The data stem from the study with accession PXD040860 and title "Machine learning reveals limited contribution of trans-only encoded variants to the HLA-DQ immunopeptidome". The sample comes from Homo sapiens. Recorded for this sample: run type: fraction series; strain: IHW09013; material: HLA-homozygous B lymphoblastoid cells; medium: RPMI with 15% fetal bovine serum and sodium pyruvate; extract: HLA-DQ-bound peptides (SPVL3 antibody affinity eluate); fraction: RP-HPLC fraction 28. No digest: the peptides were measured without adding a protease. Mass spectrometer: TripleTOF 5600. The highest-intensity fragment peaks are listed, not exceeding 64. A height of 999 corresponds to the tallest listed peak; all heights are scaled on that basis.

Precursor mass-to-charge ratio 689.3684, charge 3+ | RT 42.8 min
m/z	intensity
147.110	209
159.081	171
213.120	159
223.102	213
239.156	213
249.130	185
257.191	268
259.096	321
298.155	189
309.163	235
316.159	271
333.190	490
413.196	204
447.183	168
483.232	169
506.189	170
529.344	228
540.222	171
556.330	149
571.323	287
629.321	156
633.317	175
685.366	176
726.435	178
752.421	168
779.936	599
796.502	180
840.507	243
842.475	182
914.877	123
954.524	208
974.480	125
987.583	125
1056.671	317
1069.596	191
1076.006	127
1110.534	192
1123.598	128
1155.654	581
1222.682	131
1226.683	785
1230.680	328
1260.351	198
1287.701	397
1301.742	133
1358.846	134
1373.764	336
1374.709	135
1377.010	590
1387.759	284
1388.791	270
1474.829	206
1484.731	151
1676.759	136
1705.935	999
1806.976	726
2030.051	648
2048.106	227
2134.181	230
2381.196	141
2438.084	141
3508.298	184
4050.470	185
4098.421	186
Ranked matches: {"GTTTFAVTSILRVAAEDWK": "99%"}
Modified residues: none; Formula: C93H148N24O29; Calculated monoisotopic mass: 2065.0844 Da; Matched intensity: 30%; Bonds covered: 9 of 18; Protein: Immunoglobulin heavy constant alpha 1 (IGHA1, P01876); Organism: Homo sapiens; Residues the ladder does not order: G1-T2, A6-V7, S9-L11, R12-D17
Assigned peaks:
147.110	209	y1
159.081	171	b2
213.120	159	none
223.102	213	none
239.156	213	none
249.130	185	none
257.191	268	none
259.096	321	none
298.155	189	none
309.163	235	none
316.159	271	y2-NH3
333.190	490	y2
413.196	204	none
447.183	168	none
483.232	169	none
506.189	170	none
529.344	228	none
540.222	171	none
556.330	149	none
571.323	287	none
629.321	156	none
633.317	175	none
685.366	176	none
726.435	178	none
752.421	168	none
779.936	599	y14++
796.502	180	none
840.507	243	none
842.475	182	none
914.877	123	none
954.524	208	y17++
974.480	125	y8
987.583	125	none
1056.671	317	none
1069.596	191	y9-H2O
1076.006	127	none
1110.534	192	none
1123.598	128	none
1155.654	581	none
1222.682	131	none
1226.683	785	none
1230.680	328	b12-H2O
1260.351	198	none
1287.701	397	y11
1301.742	133	none
1358.846	134	none
1373.764	336	none
1374.709	135	none
1377.010	590	none
1387.759	284	none
1388.791	270	y12
1474.829	206	none
1484.731	151	none
1676.759	136	none
1705.935	999	y15
1806.976	726	y16
2030.051	648	none
2048.106	227	none
2134.181	230	none
2381.196	141	none
2438.084	141	none
3508.298	184	none
4050.470	185	none
4098.421	186	none